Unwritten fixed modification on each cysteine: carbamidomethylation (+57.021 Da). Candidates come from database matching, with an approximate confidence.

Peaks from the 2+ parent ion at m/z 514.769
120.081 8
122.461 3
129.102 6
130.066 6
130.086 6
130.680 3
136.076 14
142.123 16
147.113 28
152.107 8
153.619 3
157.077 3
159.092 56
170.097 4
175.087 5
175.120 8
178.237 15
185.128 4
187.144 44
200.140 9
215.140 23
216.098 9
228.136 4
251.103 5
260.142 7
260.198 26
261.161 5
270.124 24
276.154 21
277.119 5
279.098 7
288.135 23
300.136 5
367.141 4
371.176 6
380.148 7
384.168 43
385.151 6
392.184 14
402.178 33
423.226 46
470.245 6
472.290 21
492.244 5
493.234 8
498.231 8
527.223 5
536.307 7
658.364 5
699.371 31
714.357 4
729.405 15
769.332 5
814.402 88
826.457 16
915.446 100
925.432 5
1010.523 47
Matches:
#1 LTDYIFEK (confidence 99%)
Modified residues: none
Monoisotopic mass: 1027.5226 Da
Share of listed intensity explained: 51%
Bonds covered: 7 of 7
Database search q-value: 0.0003
Protein match: Fanconi anemia group D2 protein (LOC113492902, A0A7E5VDV2)
Location: 131-138
Measured neutral mass: 1027.523 Da
Residues the ladder does not order: none
Matched peaks:
* 120.08 = imm. F
* 129.10 = y1-H2O
* 130.09 = y1-NH3
* 136.08 = imm. Y
* 147.11 = y1
* 187.14 = a2
* 215.14 = b2
* 251.10 = int. DY-CO
* 260.14 = y4-NH3 2+
* 261.16 = int. IF
* 276.15 = y2
* 277.12 = int. FE
* 279.10 = int. DY
* 380.15 = int. TDY
* 392.18 = int. DYI
* 423.23 = y3
* 493.23 = b4
* 536.31 = y4
* 699.37 = y5
* 814.40 = y6
* 915.45 = y7

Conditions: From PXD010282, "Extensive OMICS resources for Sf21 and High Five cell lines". Species listed for the study: Spodoptera frugiperda and Trichoplusia ni. Recorded for this sample: strain: High Five; material: cells; extract: tryptic peptides, high pH reversed-phase prefractionated; method: MaxQuant Andromeda peak list, HCD FTMS. The proteins had been digested by trypsin. Fragment m/z values are singly charged equivalents where a charge could be assigned, and as recorded otherwise.